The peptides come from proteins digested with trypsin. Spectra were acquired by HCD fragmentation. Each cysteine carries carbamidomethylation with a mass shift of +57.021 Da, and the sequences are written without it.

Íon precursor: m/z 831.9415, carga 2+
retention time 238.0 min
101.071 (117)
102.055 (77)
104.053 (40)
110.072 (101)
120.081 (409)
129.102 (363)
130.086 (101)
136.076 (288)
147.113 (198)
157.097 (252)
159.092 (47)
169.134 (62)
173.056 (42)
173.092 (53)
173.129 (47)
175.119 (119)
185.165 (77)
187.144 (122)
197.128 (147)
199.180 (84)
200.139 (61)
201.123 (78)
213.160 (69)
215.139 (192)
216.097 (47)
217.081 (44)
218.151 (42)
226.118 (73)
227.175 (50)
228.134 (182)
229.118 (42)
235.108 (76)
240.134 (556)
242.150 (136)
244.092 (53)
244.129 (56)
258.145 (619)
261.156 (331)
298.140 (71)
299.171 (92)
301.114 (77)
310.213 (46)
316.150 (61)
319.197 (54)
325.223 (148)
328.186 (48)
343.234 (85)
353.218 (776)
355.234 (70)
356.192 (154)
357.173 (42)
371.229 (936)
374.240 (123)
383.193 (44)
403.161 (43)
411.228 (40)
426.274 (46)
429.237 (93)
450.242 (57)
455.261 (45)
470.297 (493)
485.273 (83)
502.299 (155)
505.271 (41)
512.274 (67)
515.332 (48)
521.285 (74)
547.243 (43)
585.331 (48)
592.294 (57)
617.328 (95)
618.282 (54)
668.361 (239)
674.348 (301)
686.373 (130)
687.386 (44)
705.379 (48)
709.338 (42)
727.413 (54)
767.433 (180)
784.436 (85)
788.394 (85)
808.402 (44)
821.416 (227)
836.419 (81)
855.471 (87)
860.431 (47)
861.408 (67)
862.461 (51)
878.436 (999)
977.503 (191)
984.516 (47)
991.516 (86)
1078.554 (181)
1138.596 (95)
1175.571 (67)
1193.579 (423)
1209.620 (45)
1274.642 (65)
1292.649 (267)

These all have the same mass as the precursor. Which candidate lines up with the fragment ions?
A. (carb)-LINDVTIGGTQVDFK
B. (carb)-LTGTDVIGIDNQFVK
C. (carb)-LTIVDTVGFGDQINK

Option C.

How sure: 0.99
Interpreted peaks: immonium Q = 101.071; immonium F = 120.081; a1 = 129.102; y1-NH3 = 130.086; y1 = 147.113; b1 = 157.097; int. GD = 173.056; int. TV-CO = 173.129; int. IV-CO = 185.165; int. TI-CO = 187.144; int. TI-H2O = 197.128; int. IN-CO = 200.139; int. TV = 201.123; int. IV = 213.160; int. TI = 215.139; int. DQ-CO = 216.097; int. DT = 217.081; int. IN = 228.134; b2-H2O = 240.134; int. QI = 242.150; int. DQ = 244.092; y2-NH3 = 244.129; b2 = 258.145; y2 = 261.156; int. VDT-H2O = 298.140; int. GDQ = 301.114; int. VDT = 316.150; int. IVD = 328.186; a3 = 343.234; b3-H2O = 353.218; int. QIN = 356.192; b3 = 371.229; y3 = 374.240; int. TIVD = 429.237; b4 = 470.297; y4-NH3 = 485.273; y4 = 502.299; y5 = 617.328; b6-H2O = 668.361; y6 = 674.348; b6 = 686.373; b7-H2O = 767.433; y7 = 821.416; y8-H2O = 860.431; y8-NH3 = 861.408; y8 = 878.436; y9 = 977.503; y10 = 1078.554; y11-H2O = 1175.571; y11 = 1193.579; y12-H2O = 1274.642; y12 = 1292.649